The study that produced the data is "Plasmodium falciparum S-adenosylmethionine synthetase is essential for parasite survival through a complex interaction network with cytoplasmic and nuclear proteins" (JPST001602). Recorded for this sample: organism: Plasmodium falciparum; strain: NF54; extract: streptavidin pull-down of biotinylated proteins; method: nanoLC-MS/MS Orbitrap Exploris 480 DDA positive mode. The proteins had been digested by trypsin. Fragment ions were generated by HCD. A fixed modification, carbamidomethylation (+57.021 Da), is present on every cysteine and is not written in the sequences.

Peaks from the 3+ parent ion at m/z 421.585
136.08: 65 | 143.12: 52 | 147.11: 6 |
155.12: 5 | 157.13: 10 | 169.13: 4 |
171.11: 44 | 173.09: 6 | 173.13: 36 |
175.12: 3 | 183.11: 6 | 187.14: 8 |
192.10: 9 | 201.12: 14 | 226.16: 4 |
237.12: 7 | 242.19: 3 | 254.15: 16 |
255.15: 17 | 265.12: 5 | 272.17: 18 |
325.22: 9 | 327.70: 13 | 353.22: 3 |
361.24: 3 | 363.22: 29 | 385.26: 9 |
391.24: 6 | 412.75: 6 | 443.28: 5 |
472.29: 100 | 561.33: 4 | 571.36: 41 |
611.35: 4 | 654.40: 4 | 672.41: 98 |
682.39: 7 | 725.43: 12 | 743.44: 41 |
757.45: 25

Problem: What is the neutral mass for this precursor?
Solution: 1261.733 Da [(m/z − 1.00728) × 3].

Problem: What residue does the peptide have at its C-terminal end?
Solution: Lysine (K)

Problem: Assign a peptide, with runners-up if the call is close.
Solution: {"YTLKPVAETLK": "confident, 99%"}

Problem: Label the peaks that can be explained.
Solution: y1 (147.11), y3 (361.24), y5 (561.33), y7 (757.45), y8^2+ (443.28), b2 (265.12), y2-18 (242.19), a2 (237.12), imm. Y (136.08)

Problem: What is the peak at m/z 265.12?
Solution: At m/z 265.12: b2, corresponding to the first 2 residues (YT), charge 1+.

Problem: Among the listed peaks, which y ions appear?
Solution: y1, y3, y5, y7 and y8.